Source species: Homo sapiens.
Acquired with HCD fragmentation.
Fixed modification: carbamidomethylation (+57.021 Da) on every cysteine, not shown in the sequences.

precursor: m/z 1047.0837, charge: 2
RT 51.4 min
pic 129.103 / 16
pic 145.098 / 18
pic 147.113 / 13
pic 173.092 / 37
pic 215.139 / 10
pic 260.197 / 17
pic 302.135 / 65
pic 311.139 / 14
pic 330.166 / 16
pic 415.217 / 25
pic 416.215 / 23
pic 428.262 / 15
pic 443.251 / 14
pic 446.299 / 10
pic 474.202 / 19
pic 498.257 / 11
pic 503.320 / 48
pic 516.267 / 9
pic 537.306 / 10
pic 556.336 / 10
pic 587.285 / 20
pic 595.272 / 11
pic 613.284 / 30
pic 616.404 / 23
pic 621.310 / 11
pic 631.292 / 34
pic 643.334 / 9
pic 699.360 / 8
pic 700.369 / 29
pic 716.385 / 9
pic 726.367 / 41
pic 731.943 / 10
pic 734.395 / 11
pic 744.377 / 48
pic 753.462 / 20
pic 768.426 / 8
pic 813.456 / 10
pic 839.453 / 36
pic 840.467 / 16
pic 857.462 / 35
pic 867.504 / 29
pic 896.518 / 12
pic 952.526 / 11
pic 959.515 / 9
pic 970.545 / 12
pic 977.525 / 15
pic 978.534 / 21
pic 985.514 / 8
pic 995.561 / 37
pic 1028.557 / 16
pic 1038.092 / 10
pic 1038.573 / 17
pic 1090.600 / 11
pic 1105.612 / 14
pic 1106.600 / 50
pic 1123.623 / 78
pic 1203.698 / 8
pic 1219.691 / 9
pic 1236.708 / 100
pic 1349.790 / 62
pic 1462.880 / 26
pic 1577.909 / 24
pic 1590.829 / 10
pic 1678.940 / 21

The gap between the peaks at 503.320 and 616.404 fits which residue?
The spacing comes out at 113.084. That corresponds to leucine or isoleucine (L/I), residue mass 113.084.

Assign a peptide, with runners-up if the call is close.
TAELTDLLIQQNHIGSVIK
Posterior probability: 99%
Alternative assignments: none found

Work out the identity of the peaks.
1236.71 y(11)
1123.62 y(10)
302.14 b(3)
1349.79 y(12)
1106.60 y(10)-NH3
744.38 b(7)
503.32 y(5)
726.37 b(7)-H2O
173.09 b(2)
995.56 y(9)
839.45 b(8)-H2O
857.46 b(8)
631.29 b(6)
613.28 b(6)-H2O
867.50 y(8)
1462.88 y(13)
415.22 b(4)
1577.91 y(14)
616.40 y(6)
978.53 y(9)-NH3
1678.94 y(15)
753.46 y(7)
145.10 a(2)
1038.57 parent-NH3²⁺
260.20 y(2)
330.17 int. LTD
129.10 y(1)-H2O
1105.61 y(10)-H2O
443.25 int. LTDL
147.11 y(1)
970.55 b(9)
896.52 y(16)²⁺
498.26 b(5)-H2O
215.14 int. LT
446.30 y(4)
731.94 y(13)²⁺
1219.69 y(11)-NH3
516.27 b(5)
716.39 a(7)

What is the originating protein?
BRCA2 and CDKN1A-interacting protein (BCCIP, Q9P287), residues 89 to 107.

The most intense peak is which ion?
mz=1236.708; ion=y(11); description=the last 11 residues (IQQNHIGSVIK), charge 1+

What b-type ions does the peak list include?
b2, b3, b4, b5, b6, b7, b8 and b9.